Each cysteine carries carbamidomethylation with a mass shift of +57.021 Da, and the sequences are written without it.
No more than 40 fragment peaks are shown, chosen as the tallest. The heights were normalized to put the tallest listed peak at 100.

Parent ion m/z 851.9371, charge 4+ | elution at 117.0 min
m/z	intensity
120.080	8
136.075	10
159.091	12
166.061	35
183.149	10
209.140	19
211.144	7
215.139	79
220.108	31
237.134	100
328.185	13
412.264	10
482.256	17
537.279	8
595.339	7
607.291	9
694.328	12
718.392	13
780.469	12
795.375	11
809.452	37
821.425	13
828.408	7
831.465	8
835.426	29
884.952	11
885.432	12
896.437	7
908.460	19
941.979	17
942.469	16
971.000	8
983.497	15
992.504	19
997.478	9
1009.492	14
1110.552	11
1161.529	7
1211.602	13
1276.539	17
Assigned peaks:
ion	m/z
y2 +PV	215.139
y5 +HGQ	537.279
y8 +GNL	821.425
y9 +S	908.460
y10 +T	1009.492
y11 +T	1110.552
y12 +T	1211.602
y19++	983.497
y25+++	896.437
b2 +VH	237.134
b7	718.392
b8 +I	831.465
b15++	828.408
b16++ +I	884.952
b17++ +N	941.979
b18++ +T	992.504
a2	209.140
internal PL-CO	183.149
internal PL	211.144
immonium W	159.091
Top hit: VHPDLGVIWVDAHTDINTPLTTTSGNLHGQPV, 0.90
Calculated monoisotopic mass: 3403.7161 Da
Precursor error: +0.9 ppm
Intensity explained: 57%
Taxon: Homo sapiens
Precursor neutral mass: 3403.719 Da
Termini: one end was not made by the enzyme
Residues the ladder does not order: V1-H2, P3-V7, W9-H13, T14-D15, P19-L20, G25-L27, H28-Q30, P31-V32

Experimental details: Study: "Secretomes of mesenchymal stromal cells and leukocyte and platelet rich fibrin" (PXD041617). The sample is from Homo sapiens. Digestion: trypsin. These are HCD spectra acquired on LTQ Orbitrap Elite.